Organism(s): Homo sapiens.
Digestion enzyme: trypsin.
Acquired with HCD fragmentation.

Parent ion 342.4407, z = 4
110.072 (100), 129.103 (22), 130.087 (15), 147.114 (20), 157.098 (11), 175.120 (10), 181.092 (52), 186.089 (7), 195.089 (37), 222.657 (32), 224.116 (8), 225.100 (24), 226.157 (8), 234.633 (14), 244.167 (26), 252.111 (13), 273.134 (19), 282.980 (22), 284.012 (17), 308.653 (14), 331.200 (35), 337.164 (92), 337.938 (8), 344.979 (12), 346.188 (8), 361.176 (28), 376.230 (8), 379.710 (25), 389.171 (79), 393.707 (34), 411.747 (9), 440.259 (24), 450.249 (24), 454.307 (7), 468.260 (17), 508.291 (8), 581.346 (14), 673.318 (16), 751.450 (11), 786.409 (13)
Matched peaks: 147.114 = y1 +K, 244.167 = y2 +P, 331.200 = y3 +S, 468.260 = y4 +H, 234.633 = y4^2+, 581.346 = y5 +L, 751.450 = y7 +GL, 376.230 = y7^2+, 411.747 = y8^2+ +A, 440.259 = y9^2+ +G, 195.089 = b2 +HG, 252.111 = b3 +G, 389.171 = b4 +H, 273.134 = b6^2+ +VG, 308.653 = b7^2+ +A, 673.318 = b8 +G, 337.164 = b8^2+, 786.409 = b9 +L, 393.707 = b9^2+, 450.249 = b10^2+ +L, 346.188 = b11^3+ +H, 129.103 = y1-H2O, 130.087 = y1-NH3, 226.157 = y2-H2O, 157.098 = y3-H2O^2+, 224.116 = a3, 361.176 = a4, 337.938 = p-H2O^4+, 186.089 = GAG internal, 225.100 = HS internal, 110.072 = imm. H
Matches:
1) HGGHVGAGLLHSPK (very high, 99%)
Elemental formula: C60H95N21O16
Calculated monoisotopic mass: 1365.7266 Da
Error: +5.2 ppm
Share of listed intensity explained: 80%
Organism: Homo sapiens